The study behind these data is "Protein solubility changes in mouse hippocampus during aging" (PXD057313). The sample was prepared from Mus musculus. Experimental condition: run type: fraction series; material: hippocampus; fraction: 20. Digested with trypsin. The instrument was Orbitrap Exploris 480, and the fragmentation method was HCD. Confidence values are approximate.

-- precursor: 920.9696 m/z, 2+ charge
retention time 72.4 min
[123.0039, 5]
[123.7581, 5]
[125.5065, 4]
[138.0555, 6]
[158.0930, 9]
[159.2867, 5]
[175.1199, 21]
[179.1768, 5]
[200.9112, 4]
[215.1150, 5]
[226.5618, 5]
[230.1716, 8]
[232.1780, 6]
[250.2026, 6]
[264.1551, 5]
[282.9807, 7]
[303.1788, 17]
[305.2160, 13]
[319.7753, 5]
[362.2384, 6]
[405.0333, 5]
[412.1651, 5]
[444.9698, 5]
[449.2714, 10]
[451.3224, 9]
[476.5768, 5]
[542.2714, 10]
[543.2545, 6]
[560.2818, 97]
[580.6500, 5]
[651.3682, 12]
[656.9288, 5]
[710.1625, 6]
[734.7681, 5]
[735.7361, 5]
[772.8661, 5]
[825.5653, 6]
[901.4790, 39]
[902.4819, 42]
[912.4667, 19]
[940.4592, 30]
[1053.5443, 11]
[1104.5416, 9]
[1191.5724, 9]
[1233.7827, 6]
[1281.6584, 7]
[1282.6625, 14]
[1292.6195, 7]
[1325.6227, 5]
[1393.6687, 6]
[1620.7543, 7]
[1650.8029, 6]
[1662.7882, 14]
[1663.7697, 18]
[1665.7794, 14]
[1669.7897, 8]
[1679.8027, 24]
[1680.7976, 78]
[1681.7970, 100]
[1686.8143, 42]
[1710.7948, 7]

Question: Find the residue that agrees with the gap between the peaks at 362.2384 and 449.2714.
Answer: The difference is 87.0330, which corresponds to serine (S), residue mass 87.0320.

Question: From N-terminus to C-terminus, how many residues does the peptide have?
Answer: Residue count: 15.

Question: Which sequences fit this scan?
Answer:
  [+304.2071]-GSTTSSDLIDQEAGR	99%

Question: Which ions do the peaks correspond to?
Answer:
560.2818: y5
902.4819: y8 M+1
901.4790: y8
940.4592: b7
175.1199: y1
912.4667: a7
303.1788: y3
305.2160: tag ion
651.3682: b4
1053.5443: b8
542.2714: y5-H2O
449.2714: b2
158.0930: y1-NH3
1281.6584: b10
362.2384: b1
543.2545: y5-NH3
215.1150: y2-NH3

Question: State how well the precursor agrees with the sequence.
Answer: Error in ppm: +6.1 (calculated m/z 920.9640).